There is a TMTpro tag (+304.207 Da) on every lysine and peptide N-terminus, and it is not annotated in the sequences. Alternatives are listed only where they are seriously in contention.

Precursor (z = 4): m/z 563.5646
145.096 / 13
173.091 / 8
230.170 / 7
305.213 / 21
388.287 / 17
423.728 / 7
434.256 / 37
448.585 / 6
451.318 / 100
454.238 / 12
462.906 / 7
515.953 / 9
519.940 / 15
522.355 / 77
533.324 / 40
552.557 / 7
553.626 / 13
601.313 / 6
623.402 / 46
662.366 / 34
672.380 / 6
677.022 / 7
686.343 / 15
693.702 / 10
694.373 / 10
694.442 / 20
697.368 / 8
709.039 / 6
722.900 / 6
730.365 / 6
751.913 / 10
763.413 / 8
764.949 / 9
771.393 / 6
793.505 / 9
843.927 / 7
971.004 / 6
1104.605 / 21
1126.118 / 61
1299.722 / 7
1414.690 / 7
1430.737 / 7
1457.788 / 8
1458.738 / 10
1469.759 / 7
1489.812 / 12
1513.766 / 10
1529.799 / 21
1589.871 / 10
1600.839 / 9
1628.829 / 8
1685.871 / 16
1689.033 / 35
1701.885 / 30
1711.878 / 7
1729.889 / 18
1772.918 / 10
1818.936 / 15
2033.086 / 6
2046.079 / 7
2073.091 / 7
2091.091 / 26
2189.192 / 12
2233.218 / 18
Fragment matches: nothing assigned
Call: not identified
Precursor neutral mass: 2250.229 Da

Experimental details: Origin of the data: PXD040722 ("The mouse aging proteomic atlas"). Derived from Mus musculus. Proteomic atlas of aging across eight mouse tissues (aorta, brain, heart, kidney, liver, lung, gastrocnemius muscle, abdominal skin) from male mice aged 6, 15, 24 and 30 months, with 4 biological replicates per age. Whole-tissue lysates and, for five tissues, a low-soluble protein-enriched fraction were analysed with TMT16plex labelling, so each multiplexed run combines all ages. Sample conditions: strain: C57BL/6J; genotype: wild type; mixed in run: ages 6, 15, 24 and 30 months. The digest was prepared with trypsin. Tandem mass spectra were obtained on Orbitrap Fusion Lumos.